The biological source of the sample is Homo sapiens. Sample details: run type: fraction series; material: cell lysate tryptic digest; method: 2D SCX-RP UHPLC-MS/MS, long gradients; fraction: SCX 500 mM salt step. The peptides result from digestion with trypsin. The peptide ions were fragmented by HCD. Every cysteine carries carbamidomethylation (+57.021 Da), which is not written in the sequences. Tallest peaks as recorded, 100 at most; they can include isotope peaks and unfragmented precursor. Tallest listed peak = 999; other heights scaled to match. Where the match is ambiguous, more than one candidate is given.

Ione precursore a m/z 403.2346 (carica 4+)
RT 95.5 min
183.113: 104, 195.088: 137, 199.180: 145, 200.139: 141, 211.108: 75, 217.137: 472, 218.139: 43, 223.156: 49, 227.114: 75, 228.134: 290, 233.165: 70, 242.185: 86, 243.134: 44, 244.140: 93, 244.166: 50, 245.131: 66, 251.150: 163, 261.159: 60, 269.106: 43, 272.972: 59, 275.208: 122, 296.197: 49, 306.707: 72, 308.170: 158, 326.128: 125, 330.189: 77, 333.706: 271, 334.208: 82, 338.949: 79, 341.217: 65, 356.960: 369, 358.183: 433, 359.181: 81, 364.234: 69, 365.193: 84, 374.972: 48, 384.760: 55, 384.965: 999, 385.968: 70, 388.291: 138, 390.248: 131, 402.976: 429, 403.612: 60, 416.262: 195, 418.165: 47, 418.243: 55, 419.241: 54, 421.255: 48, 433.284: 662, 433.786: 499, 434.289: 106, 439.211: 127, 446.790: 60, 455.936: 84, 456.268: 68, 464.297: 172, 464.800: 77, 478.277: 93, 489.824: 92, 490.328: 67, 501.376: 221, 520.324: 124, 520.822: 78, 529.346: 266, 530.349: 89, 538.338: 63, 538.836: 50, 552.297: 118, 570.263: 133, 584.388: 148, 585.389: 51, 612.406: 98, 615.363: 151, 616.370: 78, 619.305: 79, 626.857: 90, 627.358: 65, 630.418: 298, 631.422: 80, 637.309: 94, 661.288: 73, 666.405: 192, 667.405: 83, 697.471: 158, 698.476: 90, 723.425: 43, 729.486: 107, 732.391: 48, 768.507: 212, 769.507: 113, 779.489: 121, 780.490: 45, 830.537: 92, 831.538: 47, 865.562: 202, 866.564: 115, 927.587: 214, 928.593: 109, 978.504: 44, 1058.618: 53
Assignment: MLLGHMPTVELLKK
Chance of being right: 0.99
Modified residues: none
Theoretical neutral mass: 1608.9095 Da
Cleavages seen: 10 of 13
Protein match: PCI domain-containing protein 2 (PCID2, Q5JVF3)
Precursor neutral mass: 1608.909 Da
What each peak is: 275.208 = y2, 388.291 = y3, 501.376 = y4, 630.418 = y5, 729.486 = y6, 830.537 = y7, 927.587 = y8, 464.297 = y8^2, 1058.618 = y9, 626.857 = y11^2, 418.243 = y11^3, 455.936 = y12^3, 245.131 = b2, 552.297 = b5, 612.406 = y5-H2O, 306.707 = y5-H2O^2, 217.137 = a2, 308.170 = internal-LGH, 326.128 = internal-GHM, 421.255 = internal-LLGH, 439.211 = internal-LGHM, 218.139 = a2+i, 456.268 = y12^3+i, 464.800 = y8^2+i, 627.358 = y11^2+i, 631.422 = y5+i, 831.538 = y7+i, 928.593 = y8+i
Another precursor seems to contribute: SRNPDFLLHIIQR, 4+, precursor 402.98. Ions: 244.140 = b2, 358.183 = b3, 416.262 = y3, 529.346 = y4, 570.263 = b5, 666.405 = y5, 779.489 = y6